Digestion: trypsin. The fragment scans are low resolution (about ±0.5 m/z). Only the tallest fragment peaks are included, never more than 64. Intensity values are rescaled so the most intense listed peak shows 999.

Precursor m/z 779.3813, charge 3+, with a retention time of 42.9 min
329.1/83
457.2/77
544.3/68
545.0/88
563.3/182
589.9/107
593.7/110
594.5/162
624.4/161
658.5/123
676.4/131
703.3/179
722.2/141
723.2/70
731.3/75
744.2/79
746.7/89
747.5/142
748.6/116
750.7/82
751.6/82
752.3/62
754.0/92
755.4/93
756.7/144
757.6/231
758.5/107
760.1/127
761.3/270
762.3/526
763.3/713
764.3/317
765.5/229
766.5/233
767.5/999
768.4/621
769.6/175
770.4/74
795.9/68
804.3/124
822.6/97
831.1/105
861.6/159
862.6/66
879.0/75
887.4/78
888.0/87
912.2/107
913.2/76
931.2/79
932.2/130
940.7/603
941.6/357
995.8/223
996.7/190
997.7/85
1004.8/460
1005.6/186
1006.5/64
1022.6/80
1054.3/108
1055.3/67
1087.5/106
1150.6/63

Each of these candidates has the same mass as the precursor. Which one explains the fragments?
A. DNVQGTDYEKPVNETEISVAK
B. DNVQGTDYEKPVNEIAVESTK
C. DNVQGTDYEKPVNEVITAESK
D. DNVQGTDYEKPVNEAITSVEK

Candidate D, DNVQGTDYEKPVNEAITSVEK. The number of matched b and y ions is 16 for A, 18 for B, 16 for C and 20 for D.

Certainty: secure, 99%
Ion assignments: {"b(3)": 329.1, "b(4)": 457.2, "y(5)": 563.3, "y(11)++": 593.7, "b(11)++": 624.4, "y(6)": 676.4, "y(19)+++": 703.3, "b(13)++": 731.3, "y(7)": 747.5, "y(14)++": 804.3, "b(15)++": 831.1, "y(15)++": 861.6, "b(16)++": 887.4, "y(16)++": 912.2, "y(17)++": 940.7, "y(18)++": 1004.8, "y(19)++": 1054.3, "b(10)": 1150.6}